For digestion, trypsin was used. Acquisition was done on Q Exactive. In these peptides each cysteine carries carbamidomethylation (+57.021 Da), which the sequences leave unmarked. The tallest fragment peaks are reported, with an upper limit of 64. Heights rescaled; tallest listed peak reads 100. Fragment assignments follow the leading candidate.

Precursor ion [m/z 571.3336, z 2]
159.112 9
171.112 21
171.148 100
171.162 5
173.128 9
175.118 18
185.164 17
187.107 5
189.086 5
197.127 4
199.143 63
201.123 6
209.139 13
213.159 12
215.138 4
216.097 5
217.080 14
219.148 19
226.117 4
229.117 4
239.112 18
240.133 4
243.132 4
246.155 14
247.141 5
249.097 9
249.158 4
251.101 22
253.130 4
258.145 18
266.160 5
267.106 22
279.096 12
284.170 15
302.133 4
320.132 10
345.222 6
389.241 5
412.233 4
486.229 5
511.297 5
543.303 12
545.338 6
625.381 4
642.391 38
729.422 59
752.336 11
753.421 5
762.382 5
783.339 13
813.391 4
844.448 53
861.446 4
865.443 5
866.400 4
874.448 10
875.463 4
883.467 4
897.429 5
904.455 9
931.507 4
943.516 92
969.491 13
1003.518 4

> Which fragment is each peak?
| m/z | ion |
|---|---|
| 175.118 | y_1 +R |
| 246.155 | y_2 +A |
| 345.222 | y_3 +V |
| 545.338 | y_5 +SI |
| 642.391 | y_6 +P |
| 729.422 | y_7 +S |
| 844.448 | y_8 +D |
| 943.516 | y_9 +V |
| 199.143 | b_2 +VV |
| 171.148 | a_2 |
| 171.112 | internal-VA |
| 173.128 | internal-SI-CO |
| 185.164 | internal-IV-CO |
| 201.123 | internal-SI |
| 213.159 | internal-IV |
| 302.133 | internal-VDS |

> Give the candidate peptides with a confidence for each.
VVVDSPSIVAR, 99%

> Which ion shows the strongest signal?
Ion a_2 is the peak at m/z 171.148: the first 2 residues (VV), charge 1+, minus CO.

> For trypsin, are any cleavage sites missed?
None were missed.

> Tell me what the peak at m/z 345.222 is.
The signal at m/z 345.222 corresponds to y_3, namely the last 3 residues (VAR), charge 1+.